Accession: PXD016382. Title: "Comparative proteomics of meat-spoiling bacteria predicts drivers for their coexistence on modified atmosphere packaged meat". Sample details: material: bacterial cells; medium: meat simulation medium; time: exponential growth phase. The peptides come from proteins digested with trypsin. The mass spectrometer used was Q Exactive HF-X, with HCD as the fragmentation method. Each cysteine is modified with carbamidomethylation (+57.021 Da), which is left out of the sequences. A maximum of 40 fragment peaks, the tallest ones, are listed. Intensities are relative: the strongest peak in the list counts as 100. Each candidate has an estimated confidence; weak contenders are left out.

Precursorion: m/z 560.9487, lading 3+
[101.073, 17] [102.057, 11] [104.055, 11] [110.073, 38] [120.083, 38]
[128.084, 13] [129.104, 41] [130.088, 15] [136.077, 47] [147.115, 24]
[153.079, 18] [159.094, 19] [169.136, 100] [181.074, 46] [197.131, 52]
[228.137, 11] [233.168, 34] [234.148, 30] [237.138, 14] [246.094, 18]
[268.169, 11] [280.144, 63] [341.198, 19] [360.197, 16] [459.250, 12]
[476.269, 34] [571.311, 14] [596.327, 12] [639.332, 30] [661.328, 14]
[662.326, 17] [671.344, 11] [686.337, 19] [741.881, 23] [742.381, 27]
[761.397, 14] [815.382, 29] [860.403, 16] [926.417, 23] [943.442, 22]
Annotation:
m/z 169.136: internal VP-CO
m/z 280.144: b2
m/z 197.131: internal VP
m/z 136.077: immonium Y
m/z 181.074: b1
m/z 129.104: y1-H2O
m/z 110.073: immonium H
m/z 476.269: b4
m/z 639.332: b5
m/z 815.382: y7
m/z 742.381: y13-NH3++
m/z 147.115: y1
m/z 741.881: y13-H2O++
m/z 926.417: y8-NH3
m/z 943.442: y8
m/z 686.337: y6
m/z 341.198: y3
m/z 153.079: a1
m/z 101.073: immonium Q
m/z 360.197: internal PVY
m/z 130.088: y1-NH3
m/z 571.311: y5
m/z 104.055: immonium M
m/z 102.057: immonium E
m/z 228.137: internal VQ
Assignment: (+43.01)-HVPVYVQEDMVGHK, probable
Modifications: carbamylation on the N-terminus
Chemical formula: C74H113N21O22S
Mass error: +9.1 ppm
Share of listed intensity explained: 73%
Bond coverage: 10 of 13
Source protein: Small ribosomal subunit protein uS19 (rpsS, A0AAW9K890)
Location: 57-70
Order taken from the database: P3-V4, M10-V11, G12-H13